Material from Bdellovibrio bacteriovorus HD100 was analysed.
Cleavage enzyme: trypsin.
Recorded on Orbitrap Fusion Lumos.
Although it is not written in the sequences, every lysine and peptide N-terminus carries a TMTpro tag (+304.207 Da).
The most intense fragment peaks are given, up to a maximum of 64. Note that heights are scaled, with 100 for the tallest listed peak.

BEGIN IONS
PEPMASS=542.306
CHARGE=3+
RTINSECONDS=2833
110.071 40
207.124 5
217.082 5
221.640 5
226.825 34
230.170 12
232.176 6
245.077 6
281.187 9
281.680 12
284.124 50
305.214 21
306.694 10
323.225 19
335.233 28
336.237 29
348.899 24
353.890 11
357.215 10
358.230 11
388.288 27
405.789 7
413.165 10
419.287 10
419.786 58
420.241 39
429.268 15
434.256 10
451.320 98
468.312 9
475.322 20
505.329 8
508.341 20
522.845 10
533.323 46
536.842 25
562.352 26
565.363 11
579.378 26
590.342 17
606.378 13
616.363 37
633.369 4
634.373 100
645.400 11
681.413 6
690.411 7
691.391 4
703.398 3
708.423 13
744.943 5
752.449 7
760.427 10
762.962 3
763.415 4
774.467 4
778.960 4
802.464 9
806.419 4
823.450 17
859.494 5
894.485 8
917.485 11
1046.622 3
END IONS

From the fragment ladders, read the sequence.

With a charge of 3+, the precursor at m/z 542.306 amounts to 1623.896 Da as a neutral molecule.

y series, reading in from the C-terminus, initial value water plus a proton (19.018):
y1 451.320: +432.302 = K(+304.21)
y2 579.378: +128.058 = Q
y3 708.423: +129.045 = E
y4 823.450: +115.027 = D
y5 894.485: +71.035 = A
Interval from the last y ion to the full peptide (MH+): 730.42 = an unassigned stretch

The b series goes from the N-terminus, and its starting value is a proton (1.007):
b1 420.241: +419.234 = D with the terminal +304.21
b2 533.323: +113.082 = L/I
b3 634.373: +101.050 = T
b5 802.464: +168.091 = a mass that would fit A + P
b6 917.485: +115.021 = D
From the final b ion to the full peptide (MH+, water subtracted): 689.41 = an unassigned stretch

b 634.373 plus y 894.485 differs from the neutral mass plus two protons by 97.05 = P

Peptide match DLTPADEQK; calc. mass 1623.896 Da. These steps cannot tell L from I.

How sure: secure, 99%
Marked peaks:
m/z 217.082: int. DE-CO
m/z 245.077: int. DE
m/z 281.680: y(2)-NH3++
m/z 284.124: int. PAD
m/z 305.214: tag ion
m/z 413.165: int. PADE
m/z 420.241: b(1)
m/z 451.320: y(1)
m/z 505.329: a(2)
m/z 533.323: b(2)
m/z 562.352: y(2)-NH3
m/z 579.378: y(2)
m/z 606.378: a(3)
m/z 616.363: b(3)-H2O
m/z 634.373: b(3)
m/z 690.411: y(3)-H2O
m/z 691.391: y(3)-NH3
m/z 708.423: y(3)
m/z 774.467: a(5)
m/z 802.464: b(5)
m/z 806.419: y(4)-NH3
m/z 823.450: y(4)
m/z 894.485: y(5)
m/z 917.485: b(6)